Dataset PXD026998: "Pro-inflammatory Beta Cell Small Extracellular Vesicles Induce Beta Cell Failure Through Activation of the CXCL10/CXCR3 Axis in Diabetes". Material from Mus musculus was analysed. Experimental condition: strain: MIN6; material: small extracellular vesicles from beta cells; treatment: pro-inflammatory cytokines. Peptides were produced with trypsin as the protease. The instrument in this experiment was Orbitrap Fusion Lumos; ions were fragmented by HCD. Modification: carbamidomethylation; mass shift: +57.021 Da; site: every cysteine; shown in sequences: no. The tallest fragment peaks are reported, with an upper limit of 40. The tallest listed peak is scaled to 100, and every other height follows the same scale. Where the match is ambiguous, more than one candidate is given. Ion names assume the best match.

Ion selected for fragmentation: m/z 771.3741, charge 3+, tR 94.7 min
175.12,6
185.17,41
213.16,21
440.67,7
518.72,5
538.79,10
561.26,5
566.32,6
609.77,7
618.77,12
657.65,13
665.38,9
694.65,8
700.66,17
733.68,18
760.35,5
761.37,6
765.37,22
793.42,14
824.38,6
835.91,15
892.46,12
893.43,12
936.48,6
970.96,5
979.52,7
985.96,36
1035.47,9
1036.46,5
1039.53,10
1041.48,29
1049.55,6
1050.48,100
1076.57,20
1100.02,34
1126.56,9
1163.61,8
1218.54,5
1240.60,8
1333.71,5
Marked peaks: y1 = 175.12 | y4 = 566.32 | y5 = 665.38 | y7 = 979.52 | y8 = 1076.57 | y8 2+ = 538.79 | y9 = 1163.61 | y11 = 1333.71 | y14 2+ = 835.91 | y15 2+ = 893.43 | y17 2+ = 985.96 | y17 3+ = 657.65 | y18 2+ = 1050.48 | y18 3+ = 700.66 | y19 2+ = 1100.02 | y19 3+ = 733.68 | b2 = 213.16 | y18-H2O 2+ = 1041.48 | b12-H2O = 1218.54 | a2 = 185.17 | precursor-H2O 3+ = 765.37
Leading candidate: IVEGQDAEVGLSPWQVMLFR and a calcium ion in place of two protons (+37.947 Da), position not fixed by the fragments
Reliability: good
Protein: Prothrombin (F2, P00735)
Protein positions: 367-386